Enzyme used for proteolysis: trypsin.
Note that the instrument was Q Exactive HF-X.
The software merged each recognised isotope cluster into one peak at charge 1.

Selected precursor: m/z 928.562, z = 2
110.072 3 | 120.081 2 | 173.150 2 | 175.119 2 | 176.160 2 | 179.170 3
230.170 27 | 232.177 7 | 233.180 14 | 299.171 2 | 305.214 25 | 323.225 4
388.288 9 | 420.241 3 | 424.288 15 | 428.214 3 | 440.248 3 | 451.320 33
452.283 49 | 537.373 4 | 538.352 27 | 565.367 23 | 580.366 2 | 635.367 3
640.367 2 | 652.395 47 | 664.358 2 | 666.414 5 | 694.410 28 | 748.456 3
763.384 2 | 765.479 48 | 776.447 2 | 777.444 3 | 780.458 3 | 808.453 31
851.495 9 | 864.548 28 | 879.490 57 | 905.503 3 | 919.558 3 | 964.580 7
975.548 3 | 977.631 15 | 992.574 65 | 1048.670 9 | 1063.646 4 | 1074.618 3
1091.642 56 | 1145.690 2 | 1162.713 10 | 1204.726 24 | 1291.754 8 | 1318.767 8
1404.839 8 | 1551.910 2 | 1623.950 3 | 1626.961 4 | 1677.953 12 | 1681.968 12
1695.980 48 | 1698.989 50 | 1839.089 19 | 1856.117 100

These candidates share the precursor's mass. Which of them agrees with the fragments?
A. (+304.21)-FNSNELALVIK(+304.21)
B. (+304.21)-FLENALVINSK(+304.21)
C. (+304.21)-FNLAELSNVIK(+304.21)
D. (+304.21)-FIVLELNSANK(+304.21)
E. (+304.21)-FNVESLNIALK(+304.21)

Answer: B
b and y ions matched: 3 for A, 19 for B, 7 for C, 5 for D and 3 for E.

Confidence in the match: near certain
Assigned peaks:
y1 451.32
y2 538.35
y3 652.40
y4 765.48
y5 864.55
y6 977.63
y7 1048.67
y8 1162.71
y9 1291.75
y10 1404.84
b1 452.28
b2 565.37
b3 694.41
b4 808.45
b5 879.49
b6 992.57
b7 1091.64
b8 1204.73
b9 1318.77
y3-NH3 635.37
y4-NH3 748.46
y8-NH3 1145.69
b6-NH3 975.55
b7-NH3 1074.62
a1 424.29
a2 537.37
a3 666.41
a4 780.46
a5 851.50
a6 964.58
a7 1063.65
prec-H2O(2+) 919.56
prec 1856.12
int NAL 299.17
int LENA 428.21
imm F 120.08
tag ion 305.21